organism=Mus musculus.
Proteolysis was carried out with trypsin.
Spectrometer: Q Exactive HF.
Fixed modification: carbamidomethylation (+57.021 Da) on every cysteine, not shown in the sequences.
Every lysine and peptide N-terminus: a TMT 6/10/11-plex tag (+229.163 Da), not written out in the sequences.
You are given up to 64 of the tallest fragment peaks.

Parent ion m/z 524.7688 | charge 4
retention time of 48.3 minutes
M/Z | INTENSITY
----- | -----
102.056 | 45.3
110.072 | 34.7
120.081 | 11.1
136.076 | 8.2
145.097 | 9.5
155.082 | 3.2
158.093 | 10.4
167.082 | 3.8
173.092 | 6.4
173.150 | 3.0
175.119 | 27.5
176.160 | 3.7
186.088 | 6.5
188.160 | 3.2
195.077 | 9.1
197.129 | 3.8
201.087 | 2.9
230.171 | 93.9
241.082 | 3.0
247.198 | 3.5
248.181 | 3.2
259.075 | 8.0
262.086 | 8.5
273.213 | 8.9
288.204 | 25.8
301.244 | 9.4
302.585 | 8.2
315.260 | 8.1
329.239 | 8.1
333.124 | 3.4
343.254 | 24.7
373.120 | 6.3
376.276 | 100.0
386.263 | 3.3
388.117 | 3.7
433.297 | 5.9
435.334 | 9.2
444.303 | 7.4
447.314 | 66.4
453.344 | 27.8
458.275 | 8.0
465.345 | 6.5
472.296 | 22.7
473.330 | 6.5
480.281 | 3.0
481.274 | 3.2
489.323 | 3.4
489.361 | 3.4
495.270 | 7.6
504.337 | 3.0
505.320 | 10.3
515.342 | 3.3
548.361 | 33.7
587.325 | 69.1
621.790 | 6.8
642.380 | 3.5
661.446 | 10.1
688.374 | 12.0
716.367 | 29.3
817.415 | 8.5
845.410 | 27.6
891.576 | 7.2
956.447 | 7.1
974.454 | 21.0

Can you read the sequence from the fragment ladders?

Taking the precursor at m/z 524.7688 with its charge of 4+, we get a neutral mass of 2095.046 Da.

We read the y series from the C-terminus, starting from water plus a proton (19.018):
y1 376.276: +357.258 = K(+229.16)
y2 447.314: +71.038 = A
y3 548.361: +101.047 = T
y4 661.446: +113.085 = L/I
Subtract the last y ion from the whole peptide (MH+): 1434.61 = unidentified residues

b ladder as read from the N-terminus, with a proton (1.007) as the base:
b1 343.254: +342.247 = L/I with the terminal +229.16
b2 472.296: +129.042 = E
b3 587.325: +115.029 = D
b4 716.367: +129.042 = E
b5 845.410: +129.043 = E
b6 974.454: +129.044 = E

Between the cleavages of b 974.454 and y 661.446, by the precursor mass: 461.16 = unidentified residues

So far the sequence reads LEDEEE(461.16 Da)LTAK, with masses in place of the unread parts. Leu and Ile weigh the same, so both are written L.

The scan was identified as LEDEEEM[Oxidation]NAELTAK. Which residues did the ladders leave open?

- M[Oxidation]NAE: calculated 461.158, observed 461.16
Calculated mass 2095.040 Da; observed 2095.046 Da.

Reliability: 0.99
Fragment assignments:
102.06,immonium E
145.10,internal TA-CO
155.08,internal TA-H2O
158.09,internal NA-CO
173.09,internal TA
186.09,internal NA
201.09,internal AE
230.17,intact tag
262.09,internal M[Oxidation]N
315.26,a1
333.12,internal M[Oxidation]NA
343.25,b1
376.28,y1
444.30,a2
447.31,y2
472.30,b2
548.36,y3
587.33,b3
661.45,y4
688.37,a4
716.37,b4
817.42,a5
845.41,b5
956.45,b6-H2O
974.45,b6